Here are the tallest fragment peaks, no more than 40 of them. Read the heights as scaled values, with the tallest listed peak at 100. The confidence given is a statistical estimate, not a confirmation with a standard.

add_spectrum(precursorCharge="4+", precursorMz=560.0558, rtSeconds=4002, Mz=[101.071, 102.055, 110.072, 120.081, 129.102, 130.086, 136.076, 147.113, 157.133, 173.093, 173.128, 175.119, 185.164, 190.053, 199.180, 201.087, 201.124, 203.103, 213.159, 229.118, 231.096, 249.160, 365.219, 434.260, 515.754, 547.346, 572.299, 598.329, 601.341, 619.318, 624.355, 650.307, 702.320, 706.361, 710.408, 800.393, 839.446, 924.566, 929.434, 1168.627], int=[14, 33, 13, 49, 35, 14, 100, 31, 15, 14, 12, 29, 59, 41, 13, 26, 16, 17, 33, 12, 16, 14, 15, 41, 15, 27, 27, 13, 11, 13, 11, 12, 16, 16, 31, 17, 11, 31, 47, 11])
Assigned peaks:
- 147.113: y1
- 434.260: y4
- 547.346: y5
- 710.408: y6
- 839.446: y7
- 231.096: b2
- 515.754: b9++
- 572.299: b10++
- 129.102: y1-H2O
- 130.086: y1-NH3
- 203.103: a2
- 102.055: imm E
- 136.076: imm Y
Proposed sequence: TEDKKAEIDILAAEYISTVK
Posterior probability: 0.90
Mods: none
Theoretical neutral mass: 2236.1838 Da
Precursor mass error: +4.6 ppm
Share of listed intensity explained: 41%
Bond coverage: 8 of 19
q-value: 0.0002
Source protein: Inhibitor of growth protein 5 (ING5, Q8WYH8)
Organism: Homo sapiens

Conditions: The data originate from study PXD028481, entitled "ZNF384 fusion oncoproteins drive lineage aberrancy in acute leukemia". Origin (species): Homo sapiens. Proteins were cut into peptides with trypsin. Instrument: Q Exactive; fragmentation: HCD.